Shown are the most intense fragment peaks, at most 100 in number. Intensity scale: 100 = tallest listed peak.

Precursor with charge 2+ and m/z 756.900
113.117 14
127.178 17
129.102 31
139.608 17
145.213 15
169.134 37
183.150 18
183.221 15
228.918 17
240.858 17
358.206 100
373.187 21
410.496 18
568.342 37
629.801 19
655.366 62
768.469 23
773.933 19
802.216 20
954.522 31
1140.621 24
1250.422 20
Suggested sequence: LMQWWLSPLPNK
How sure: 99%
Alternative assignments: none found
Calculated monoisotopic mass: 1511.7959 Da | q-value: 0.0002 | Source protein: Sterol esterase 2 (YEH2, Q07950) | Protein positions: 410-421 | Organism: Saccharomyces cerevisiae | Measured neutral mass: 1511.785 Da
Explained peaks: 358.206 is y3, 568.342 is y5, 655.366 is y6, 768.469 is y7, 954.522 is y8, 1140.621 is y9, 373.187 is b3, 129.102 is y1-H2O

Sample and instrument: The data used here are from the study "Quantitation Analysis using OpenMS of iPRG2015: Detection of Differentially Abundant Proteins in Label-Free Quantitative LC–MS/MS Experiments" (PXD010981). Organism(s): Saccharomyces cerevisiae. Benchmark study testing how statistical analysis affects the detection of differentially abundant proteins in label-free LC-MS/MS. Four samples with a constant yeast tryptic digest background were spiked with six proteins at different known amounts, and each sample was analysed in three acquisitions. This project holds the OpenMS analysis exported to mzTab. Recorded for this sample: strain: S288c (ATCC 204508); material: tryptic digest of whole cells with spiked-in protein digests; spike-in mixture: sample 1. Digestion: trypsin. Measured on Q Exactive (HCD).